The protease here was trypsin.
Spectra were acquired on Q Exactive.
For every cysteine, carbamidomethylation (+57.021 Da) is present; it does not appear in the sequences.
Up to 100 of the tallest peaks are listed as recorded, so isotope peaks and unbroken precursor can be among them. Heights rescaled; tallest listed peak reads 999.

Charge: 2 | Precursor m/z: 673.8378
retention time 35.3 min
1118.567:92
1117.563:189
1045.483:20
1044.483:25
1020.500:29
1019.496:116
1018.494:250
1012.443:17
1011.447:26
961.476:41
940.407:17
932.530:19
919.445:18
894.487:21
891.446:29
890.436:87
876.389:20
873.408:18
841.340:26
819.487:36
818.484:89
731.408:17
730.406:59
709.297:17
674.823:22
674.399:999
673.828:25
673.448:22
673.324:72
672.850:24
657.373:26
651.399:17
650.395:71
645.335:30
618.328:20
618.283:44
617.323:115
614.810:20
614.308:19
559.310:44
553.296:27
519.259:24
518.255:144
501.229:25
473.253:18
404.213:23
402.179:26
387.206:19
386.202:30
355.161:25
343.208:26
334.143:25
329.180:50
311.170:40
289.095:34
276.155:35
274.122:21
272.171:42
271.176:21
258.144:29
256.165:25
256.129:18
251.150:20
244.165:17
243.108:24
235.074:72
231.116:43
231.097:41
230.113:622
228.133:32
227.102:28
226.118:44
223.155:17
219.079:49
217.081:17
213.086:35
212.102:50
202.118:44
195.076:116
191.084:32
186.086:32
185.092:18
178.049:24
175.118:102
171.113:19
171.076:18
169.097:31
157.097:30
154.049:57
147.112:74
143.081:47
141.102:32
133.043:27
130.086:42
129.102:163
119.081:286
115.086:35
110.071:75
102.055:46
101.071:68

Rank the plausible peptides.
TQVGACIVNQEK
Estimated confidence: 99%

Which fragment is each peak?
101.07 = Imm-Q; 102.06 = Imm-E; 129.10 = y1-H2O; 130.09 = y1-NH3; 133.04 = Imm-C(cam); 147.11 = y1; 157.10 = internal VG; 202.12 = a2; 212.10 = b2-H2O; 213.09 = b2-NH3; 228.13 = internal QV; 230.11 = b2; 231.12 = b2+i; 243.11 = internal NQ; 258.14 = y2-H2O; 274.12 = internal CI; 276.16 = y2; 289.10 = internal GAC; 311.17 = b3-H2O; 329.18 = b3; 386.20 = b4; 402.18 = internal GACI; 404.21 = y3; 501.23 = y4-NH3; 518.26 = y4; 519.26 = y4+i; 614.31 = y11-H2O(2+); 614.81 = y11-H2O(2+)+i; 617.32 = y5; 618.33 = y5+i; 730.41 = y6; 731.41 = y6+i; 873.41 = y7-NH3; 890.44 = y7; 891.45 = y7+i; 961.48 = y8; 1018.49 = y9; 1019.50 = y9+i; 1020.50 = y9+2i; 1117.56 = y10; 1118.57 = y10+i

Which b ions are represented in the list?
b2, b3 and b4.

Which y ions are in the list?
y1, y2, y3, y4, y5, y6, y7, y8, y9 and y10.

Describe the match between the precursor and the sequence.
By calculation the m/z is 673.8403, which means an error of -3.7 ppm.